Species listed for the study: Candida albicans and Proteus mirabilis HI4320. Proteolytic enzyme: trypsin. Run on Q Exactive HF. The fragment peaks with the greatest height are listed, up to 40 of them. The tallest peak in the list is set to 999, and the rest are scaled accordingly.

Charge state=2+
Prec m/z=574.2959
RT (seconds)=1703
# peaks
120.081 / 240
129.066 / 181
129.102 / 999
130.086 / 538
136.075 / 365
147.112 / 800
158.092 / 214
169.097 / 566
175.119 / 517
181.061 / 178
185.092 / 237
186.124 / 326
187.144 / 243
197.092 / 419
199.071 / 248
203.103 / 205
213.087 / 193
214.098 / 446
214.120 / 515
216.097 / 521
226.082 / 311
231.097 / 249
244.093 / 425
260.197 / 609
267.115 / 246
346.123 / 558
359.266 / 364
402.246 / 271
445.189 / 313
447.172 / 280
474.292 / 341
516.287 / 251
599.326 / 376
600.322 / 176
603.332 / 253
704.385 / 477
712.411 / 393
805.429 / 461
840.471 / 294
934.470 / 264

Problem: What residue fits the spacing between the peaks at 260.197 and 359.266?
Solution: A gap of 99.069 fits valine (V), residue mass 99.068.

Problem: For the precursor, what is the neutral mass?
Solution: Using (m/z − 1.00728) × 2, the mass is 1146.577 Da.

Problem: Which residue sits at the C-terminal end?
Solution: Lysine, i.e. K.

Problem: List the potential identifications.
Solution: VNETTEDVLK [0.99]

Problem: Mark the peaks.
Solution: y1-H2O = 129.10 | y1 = 147.11 | y2 = 260.20 | TED internal = 346.12 | y1-NH3 = 130.09 | b2 = 214.12 | y6 = 704.39 | y7 = 805.43 | b2-NH3 = 197.09 | y3 = 359.27 | y4 = 474.29 | a2 = 186.12 | TEDV internal = 445.19 | TTED internal = 447.17 | y8 = 934.47 | y5 = 603.33

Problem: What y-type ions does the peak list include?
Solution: y1, y2, y3, y4, y5, y6, y7 and y8.

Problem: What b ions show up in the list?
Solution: b2.